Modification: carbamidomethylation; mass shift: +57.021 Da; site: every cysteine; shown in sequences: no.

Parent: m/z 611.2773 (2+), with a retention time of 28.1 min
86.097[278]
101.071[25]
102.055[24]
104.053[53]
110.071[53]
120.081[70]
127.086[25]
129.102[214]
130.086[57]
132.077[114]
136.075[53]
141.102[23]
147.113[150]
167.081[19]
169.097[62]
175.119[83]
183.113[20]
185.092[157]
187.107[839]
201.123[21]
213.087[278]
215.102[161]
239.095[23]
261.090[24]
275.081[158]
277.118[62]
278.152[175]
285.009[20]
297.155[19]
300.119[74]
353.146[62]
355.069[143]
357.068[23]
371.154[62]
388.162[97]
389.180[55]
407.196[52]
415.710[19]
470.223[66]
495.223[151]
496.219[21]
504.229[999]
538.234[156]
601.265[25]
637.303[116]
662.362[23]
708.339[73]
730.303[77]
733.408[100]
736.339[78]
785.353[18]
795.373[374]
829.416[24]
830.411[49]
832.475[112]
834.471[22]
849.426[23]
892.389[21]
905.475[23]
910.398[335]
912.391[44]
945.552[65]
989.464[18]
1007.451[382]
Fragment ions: E immonium 102.055, M immonium 104.053, y_1-H2O 129.102, y_1-NH3 130.086, y_1 147.113, internal PD-CO 185.092, a_2 187.107, internal PD 213.087, b_2 215.102, internal ME 261.090, y_2 278.152, internal PDS 300.119, internal PDSA 371.154, y_3-H2O 389.180, y_3 407.196, internal PDSAV 470.223, y_9-H2O^2+ 495.223, y_9^2+ 504.229, y_4 538.234, internal PDSAVM 601.265, y_5 637.303, y_6 708.339, y_7 795.373, y_8-H2O 892.389, y_8 910.398, y_9 1007.451
Plausible peptides:
  DVPDSAVMEMK: 0.99
Mods: none; Theoretical neutral mass: 1220.5417 Da; Explained intensity: 70%; From protein: Uncharacterized protein (NEZAVI_LOCUS235, A0A9P0GWJ9); Location: 597-607; Precursor neutral mass: 1220.540 Da; Residues whose order the peaks leave open: D1-V2

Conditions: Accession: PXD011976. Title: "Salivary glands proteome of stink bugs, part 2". Sample origin: Nezara viridula. Digestion: trypsin. These spectra were measured on Q Exactive Plus.